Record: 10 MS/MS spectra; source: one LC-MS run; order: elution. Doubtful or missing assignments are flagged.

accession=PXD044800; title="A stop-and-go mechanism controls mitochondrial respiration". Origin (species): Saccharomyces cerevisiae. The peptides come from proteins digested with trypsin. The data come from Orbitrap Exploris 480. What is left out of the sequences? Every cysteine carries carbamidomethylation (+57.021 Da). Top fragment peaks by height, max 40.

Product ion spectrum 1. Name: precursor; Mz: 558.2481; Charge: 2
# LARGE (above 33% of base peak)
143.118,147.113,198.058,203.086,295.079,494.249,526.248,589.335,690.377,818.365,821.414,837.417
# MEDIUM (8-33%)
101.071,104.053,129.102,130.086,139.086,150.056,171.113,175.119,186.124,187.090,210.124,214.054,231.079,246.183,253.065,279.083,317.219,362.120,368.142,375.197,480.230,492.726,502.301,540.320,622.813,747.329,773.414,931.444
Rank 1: MM(ox)M(ox)TSGQAVK
Assignment confidence: 45%
Other contenders: M(ox)M(ox)MTSGQAVK [30%]; M(ox)MM(ox)TSGQAVK [25%]
Localization is not certain.
Assigned peaks (first sequence): 101.071 [imm Q] | 104.053 [imm M] | 129.102 [y1-H2O+] | 130.086 [y1-NH3+] | 147.113 [y1+] | 246.183 [y2+] | 279.083 [b2+] | 317.219 [y3+] | 362.120 [b3-CH4SO+] | 492.726 [y9++] | 502.301 [y5+] | 526.248 [parent-CH4SO++] | 589.335 [y6+] | 690.377 [y7+] | 773.414 [y8-CH4SO+] | 837.417 [y8+]

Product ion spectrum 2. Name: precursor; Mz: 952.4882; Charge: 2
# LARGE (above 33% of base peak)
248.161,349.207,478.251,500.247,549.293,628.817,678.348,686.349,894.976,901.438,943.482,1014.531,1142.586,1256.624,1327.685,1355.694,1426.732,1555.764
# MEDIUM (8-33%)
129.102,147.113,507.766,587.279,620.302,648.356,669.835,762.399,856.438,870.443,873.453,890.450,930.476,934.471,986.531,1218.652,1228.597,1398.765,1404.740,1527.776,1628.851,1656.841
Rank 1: DRIDSVSQLQNVAETTK
Assignment confidence: 99%
Other contenders: none close
Modifications: none; Chemical formula: C78H134N24O31; From protein: ATP synthase subunit 4, mitochondrial (ATP4, P05626); Stretches of unproven order: R2-D4, S7-Q8
Assigned peaks: 129.102 [y1-H2O+] | 147.113 [y1+] | 248.161 [y2+] | 349.207 [y3+] | 478.251 [y4+] | 500.247 [b4+] | 507.766 [b9++] | 549.293 [y5+] | 587.279 [b5+] | 620.302 [b11-NH3++] | 628.817 [b11++] | 648.356 [y6+] | 669.835 [b12-NH3++] | 678.348 [b12++] | 686.349 [b6+] | 762.399 [y7+] | 870.443 [b16-H2O++] | 890.450 [y8+] | 894.976 [y16++] | 901.438 [b8+] | 943.482 [parent-H2O++] | 986.531 [a9+] | 1014.531 [b9+] | 1142.586 [b10+] | 1256.624 [b11+] | 1355.694 [b12+] | 1404.740 [y13+] | 1426.732 [b13+] | 1527.776 [a14+] | 1555.764 [b14+]

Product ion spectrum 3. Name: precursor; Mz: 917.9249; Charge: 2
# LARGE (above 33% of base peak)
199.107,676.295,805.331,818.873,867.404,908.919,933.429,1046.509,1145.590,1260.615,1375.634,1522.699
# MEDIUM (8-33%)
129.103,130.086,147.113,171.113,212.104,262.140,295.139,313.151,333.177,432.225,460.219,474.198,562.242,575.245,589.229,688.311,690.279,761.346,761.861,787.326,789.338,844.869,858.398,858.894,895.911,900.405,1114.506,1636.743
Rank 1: TPNFDDVLKENNDADK
Assignment confidence: 99%
Other contenders: none close
Modifications: none; Chemical formula: C77H119N21O31; From protein: Cytochrome b-c1 complex subunit Rieske, mitochondrial (RIP1, P08067); Stretches of unproven order: N12-D13
Assigned peaks: 129.103 [y1-H2O+] | 130.086 [y1-NH3+] | 147.113 [y1+] | 171.113 [a2+] | 199.107 [b2+] | 212.104 [internal-PN] | 262.140 [y2+] | 295.139 [b3-H2O+] | 313.151 [b3+] | 333.177 [y3+] | 432.225 [a4+] | 460.219 [b4+] | 474.198 [internal-PNFD] | 562.242 [y5+] | 575.245 [b5+] | 589.229 [internal-PNFDD] | 676.295 [y6+] | 688.311 [y12++] | 690.279 [b6+] | 761.346 [a7+] | 761.861 [y13++] | 787.326 [y7-H2O+] | 789.338 [b7+] | 805.331 [y7+] | 818.873 [y14++] | 844.869 [b15++] | 858.398 [y15-H2O++] | 858.894 [y15-NH3++] | 867.404 [y15++] | 908.919 [parent-H2O++] | 933.429 [y8+] | 1046.509 [y9+] | 1145.590 [y10+] | 1260.615 [y11+] | 1375.634 [y12+] | 1522.699 [y13+] | 1636.743 [y14+]

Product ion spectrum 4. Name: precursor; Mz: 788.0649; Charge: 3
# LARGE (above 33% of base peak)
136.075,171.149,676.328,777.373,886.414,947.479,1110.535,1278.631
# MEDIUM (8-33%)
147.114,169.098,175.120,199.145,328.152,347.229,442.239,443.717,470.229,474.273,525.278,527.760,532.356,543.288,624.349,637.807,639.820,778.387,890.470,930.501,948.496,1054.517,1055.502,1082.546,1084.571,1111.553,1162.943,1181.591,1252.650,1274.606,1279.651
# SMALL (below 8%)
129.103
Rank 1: VVPEKDLSTDPAYGLTSDEVAR
Assignment confidence: 90%
Other contenders: none close
Modifications: none; Chemical formula: C102H164N26O38; From protein: Plasma membrane ATPase 2 (PMA2, P19657); Stretches of unproven order: P3-D10, S17-D18, E19-A21
Assigned peaks: 136.075 [imm Y] | 169.098 [internal-PA] | 171.149 [a2+] | 175.120 [y1+] | 199.145 [b2+] | 470.229 [internal-PEKD] | 474.273 [y4+] | 639.820 [y12++] | 676.328 [y6+] | 777.373 [y7+] | 890.470 [y8+] | 947.479 [y9+] | 1084.571 [b10+] | 1110.535 [y10+] | 1181.591 [b11+] | 1252.650 [b12+] | 1278.631 [y12+]

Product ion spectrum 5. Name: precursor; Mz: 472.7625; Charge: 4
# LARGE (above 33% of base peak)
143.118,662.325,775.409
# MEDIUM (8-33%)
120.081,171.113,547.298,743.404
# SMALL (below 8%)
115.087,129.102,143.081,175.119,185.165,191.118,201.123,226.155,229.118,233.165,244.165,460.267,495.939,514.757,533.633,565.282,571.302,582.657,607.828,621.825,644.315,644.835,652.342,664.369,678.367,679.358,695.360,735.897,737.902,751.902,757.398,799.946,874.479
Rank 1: AAFLGSEVRLRDDTLPK
Assignment confidence: 90%
Other contenders: none close
Modifications: none; Chemical formula: C83H138N24O26; From protein: Cytochrome b-c1 complex subunit 1, mitochondrial (COR1, P07256); Stretches of unproven order: G5-L15, P16-K17
Assigned peaks: 115.087 [a2+] | 120.081 [imm F] | 129.102 [y1-H2O+] | 143.081 [b2+] | 143.118 [internal-LG-CO] | 171.113 [internal-LG] | 201.123 [internal-EV-CO] | 226.155 [y2-H2O+] | 229.118 [internal-EV] | 244.165 [y2+] | 495.939 [y13+++] | 533.633 [y14+++] | 582.657 [y15+++] | 743.404 [y13++] | 799.946 [y14++]

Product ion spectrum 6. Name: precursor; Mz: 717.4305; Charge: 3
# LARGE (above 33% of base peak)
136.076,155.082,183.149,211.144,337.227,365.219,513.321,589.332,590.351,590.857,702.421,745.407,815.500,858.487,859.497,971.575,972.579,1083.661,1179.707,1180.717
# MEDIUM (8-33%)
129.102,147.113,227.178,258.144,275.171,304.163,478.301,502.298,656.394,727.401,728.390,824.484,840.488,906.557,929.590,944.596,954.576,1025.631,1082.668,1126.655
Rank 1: TKSVDTLLIPGPIILSGAVQK
Assignment confidence: 99%
Other contenders: none close
Modifications: none; Chemical formula: C98H172N24O29; From protein: Alanine--glyoxylate aminotransferase 1 (AGX1, P43567); Stretches of unproven order: T1-L7, P12-I13, G17-V19
Assigned peaks: 129.102 [y1-H2O+] | 147.113 [y1+] | 155.082 [internal-PG] | 183.149 [internal-IP-CO] | 211.144 [internal-IP] | 258.144 [y2-NH3+] | 275.171 [y2+] | 365.219 [internal-IPGP] | 478.301 [internal-PGPII] | 502.298 [y5+] | 513.321 [y10++] | 589.332 [y6+] | 590.351 [y12++] | 702.421 [y7+] | 727.401 [b7-H2O+] | 728.390 [b7-NH3+] | 745.407 [b7+] | 815.500 [y8+] | 840.488 [b8-H2O+] | 858.487 [b8+] | 859.497 [y17-NH3++] | 971.575 [b9+] | 972.579 [b9+ M+1] | 1025.631 [y10+] | 1082.668 [y11+] | 1179.707 [y12+]

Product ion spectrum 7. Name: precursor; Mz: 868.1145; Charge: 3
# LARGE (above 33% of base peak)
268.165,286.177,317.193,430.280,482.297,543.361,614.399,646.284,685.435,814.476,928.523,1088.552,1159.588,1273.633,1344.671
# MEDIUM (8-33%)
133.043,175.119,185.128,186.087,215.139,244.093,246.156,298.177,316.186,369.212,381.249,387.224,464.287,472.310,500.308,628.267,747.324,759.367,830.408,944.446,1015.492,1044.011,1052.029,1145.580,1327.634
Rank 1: LATLTPGFTGADIANACNEAALIAAR
Assignment confidence: 99%
Other contenders: none close
Modifications: only the fixed ones; Chemical formula: C112H184N32O37S; From protein: Mitochondrial inner membrane m-AAA protease component YTA10 (AFG3, P39925); Stretches of unproven order: L1-A2, L4-T5, P6-D12
Assigned peaks: 133.043 [imm C(cam)] | 175.119 [y1+] | 185.128 [b2+] | 186.087 [internal-AN] | 215.139 [internal-TL] | 244.093 [internal-NE] | 246.156 [y2+] | 268.165 [b3-H2O+] | 286.177 [b3+] | 298.177 [internal-TLT-H2O] | 316.186 [internal-TLT] | 317.193 [y3+] | 369.212 [internal-LTPG] | 381.249 [b4-H2O+] | 387.224 [internal-ATLT] | 430.280 [y4+] | 472.310 [a5+] | 482.297 [b5-H2O+] | 500.308 [b5+] | 543.361 [y5+] | 614.399 [y6+] | 685.435 [y7+] | 814.476 [y8+] | 928.523 [y9+] | 1088.552 [y10+] | 1145.580 [b12+] | 1159.588 [y11+] | 1273.633 [y12+] | 1327.634 [y13-NH3+] | 1344.671 [y13+]

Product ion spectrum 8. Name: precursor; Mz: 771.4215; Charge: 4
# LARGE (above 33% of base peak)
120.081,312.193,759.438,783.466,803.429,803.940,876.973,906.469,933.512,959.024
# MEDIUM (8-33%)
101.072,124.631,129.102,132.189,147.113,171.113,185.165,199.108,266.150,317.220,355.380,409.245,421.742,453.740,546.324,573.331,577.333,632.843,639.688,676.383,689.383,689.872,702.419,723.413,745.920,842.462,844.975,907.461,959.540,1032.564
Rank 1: TPLPPAPAPKKESNFLIDFLM(ox)GGVSAAVAK
Assignment confidence: 90%
Other contenders: none close
Modifications: oxidation on M21; Chemical formula: C142H228N34O40S; From protein: ADP,ATP carrier protein 2 (PET9, P18239); Stretches of unproven order: T1-P2, P5-A6, P7-L16, I17-D18, G23-V24, S25-A27, V28-A29
Assigned peaks: 120.081 [imm F] | 129.102 [y1-H2O+] | 147.113 [y1+] | 171.113 [a2+] | 199.108 [b2+] | 266.150 [internal-PPA] | 312.193 [b3+] | 317.220 [y3+] | 409.245 [b4+] | 421.742 [y10-CH4SO++] | 453.740 [y10++] | 546.324 [y6+] | 577.333 [b6+] | 639.688 [b18+++] | 702.419 [y8+] | 759.438 [y9+] | 844.975 [b16++] | 906.469 [y10+] | 959.024 [b18++] | 1032.564 [b19++]

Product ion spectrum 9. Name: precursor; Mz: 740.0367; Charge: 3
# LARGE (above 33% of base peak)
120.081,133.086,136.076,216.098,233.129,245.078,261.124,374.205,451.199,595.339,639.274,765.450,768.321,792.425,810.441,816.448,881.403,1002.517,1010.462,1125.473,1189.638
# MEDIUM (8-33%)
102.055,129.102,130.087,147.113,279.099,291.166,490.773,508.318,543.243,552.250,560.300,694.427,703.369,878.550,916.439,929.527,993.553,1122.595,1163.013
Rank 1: TNPPSLLSVALDELESTCSGK
Assignment confidence: 99%
Other contenders: none close
Modifications: only the fixed ones; Chemical formula: C93H156N24O36S; From protein: MICOS complex subunit MIC60 (MIC60, P36112); Stretches of unproven order: T1-N2, P3-S8, V9-L11, S19-G20
Assigned peaks: 102.055 [imm E] | 129.102 [y1-H2O+] | 130.087 [y1-NH3+] | 147.113 [y1+] | 216.098 [b2+] | 291.166 [y3+] | 451.199 [y4+] | 552.250 [y5+] | 639.274 [y6+] | 768.321 [y7+] | 792.425 [b8-H2O+] | 810.441 [b8+] | 881.403 [y8+] | 1010.462 [y9+] | 1125.473 [y10+]

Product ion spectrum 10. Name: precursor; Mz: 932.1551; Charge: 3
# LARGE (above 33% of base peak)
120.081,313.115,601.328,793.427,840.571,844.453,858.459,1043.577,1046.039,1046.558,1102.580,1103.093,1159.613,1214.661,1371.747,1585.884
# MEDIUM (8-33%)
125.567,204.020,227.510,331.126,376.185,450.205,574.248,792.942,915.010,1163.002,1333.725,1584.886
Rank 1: ESNFLIDFLMGGVSAAVAKTAASPIER
Assignment confidence: 90%
Other contenders: none close
Modifications: none; Chemical formula: C124H200N32O39S; From protein: ADP,ATP carrier protein 2 (PET9, P18239); Stretches of unproven order: E1-N3, F4-L5, D7-F8, G11-V13, S14-V17, A18-K19, T20-A22, S23-R27
Assigned peaks: 120.081 [imm F] | 313.115 [b3-H2O+] | 331.126 [b3+] | 376.185 [internal-IDF] | 574.248 [b5-NH3+] | 601.328 [y5+] | 792.942 [y17++] | 844.453 [y8+] | 858.459 [y18++] | 915.010 [y19++] | 1043.577 [y10+] | 1046.039 [y21++] | 1102.580 [y22++] | 1371.747 [y14+] | 1584.886 [y17+] | 1585.884 [y17+ M+1]